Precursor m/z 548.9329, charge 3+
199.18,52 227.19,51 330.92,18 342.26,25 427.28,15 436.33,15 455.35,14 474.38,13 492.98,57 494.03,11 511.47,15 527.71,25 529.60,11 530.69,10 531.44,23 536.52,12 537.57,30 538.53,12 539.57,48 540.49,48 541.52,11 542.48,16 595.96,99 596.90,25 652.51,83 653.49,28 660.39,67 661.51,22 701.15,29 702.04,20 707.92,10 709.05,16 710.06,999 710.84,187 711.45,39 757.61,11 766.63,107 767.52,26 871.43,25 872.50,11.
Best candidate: LLDINEDEYHAAGGK
Estimated confidence: 99%
Other candidates: n/a
Modified residues: none | Elemental formula: C71H109N19O26
Peak assignments: 710.06 y13^2; 766.63 y14^2; 595.96 y11^2; 652.51 y12^2; 199.18 a2; 227.19 b2; 540.49 y6; 342.26 b3; 541.52 y6 13C

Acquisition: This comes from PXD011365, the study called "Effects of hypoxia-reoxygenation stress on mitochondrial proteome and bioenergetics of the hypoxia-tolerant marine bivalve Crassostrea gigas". The sample analysed here came from Magallana gigas. The protease here was trypsin. Fragment masses are of low resolution, good to about 0.5 m/z.